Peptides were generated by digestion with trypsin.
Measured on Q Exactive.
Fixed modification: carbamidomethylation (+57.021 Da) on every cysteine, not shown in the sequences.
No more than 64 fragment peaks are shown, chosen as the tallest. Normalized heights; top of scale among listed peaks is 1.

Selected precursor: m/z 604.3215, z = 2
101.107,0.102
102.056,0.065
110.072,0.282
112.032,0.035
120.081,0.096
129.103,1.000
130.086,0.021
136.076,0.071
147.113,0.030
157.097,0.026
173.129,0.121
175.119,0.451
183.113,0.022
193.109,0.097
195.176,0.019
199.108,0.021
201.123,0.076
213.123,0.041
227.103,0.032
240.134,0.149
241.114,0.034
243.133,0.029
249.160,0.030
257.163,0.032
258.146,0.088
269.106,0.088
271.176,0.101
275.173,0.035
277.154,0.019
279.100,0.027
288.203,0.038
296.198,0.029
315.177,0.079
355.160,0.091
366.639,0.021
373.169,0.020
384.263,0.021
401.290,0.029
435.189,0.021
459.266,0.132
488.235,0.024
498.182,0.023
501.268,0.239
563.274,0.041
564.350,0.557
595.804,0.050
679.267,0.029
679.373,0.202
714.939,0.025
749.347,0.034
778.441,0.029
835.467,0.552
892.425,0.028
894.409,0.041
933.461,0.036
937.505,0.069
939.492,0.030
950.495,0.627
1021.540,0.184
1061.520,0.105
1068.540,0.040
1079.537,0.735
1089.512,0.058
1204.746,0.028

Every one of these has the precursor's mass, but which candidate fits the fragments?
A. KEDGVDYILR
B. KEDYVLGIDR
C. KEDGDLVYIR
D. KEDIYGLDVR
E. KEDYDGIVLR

A fits best. Matched ions (b and y): 11 for A, 6 for B, 8 for C, 6 for D and 7 for E.

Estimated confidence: firm
Fragment annotation:
175.12	y1
288.20	y2
401.29	y3
564.35	y4
679.37	y5
778.44	y6
835.47	y7
950.50	y8
1079.54	y9
258.15	b2
373.17	b3
271.18	y2-NH3
384.26	y3-NH3
933.46	y8-NH3
1061.52	y9-H2O
240.13	b2-H2O
355.16	b3-H2O
101.11	a1
595.80	parent-NH3^2
129.10	internal GV-CO
157.10	internal GV
249.16	internal YI-CO
277.15	internal YI
435.19	internal GVDY
102.06	imm. E
136.08	imm. Y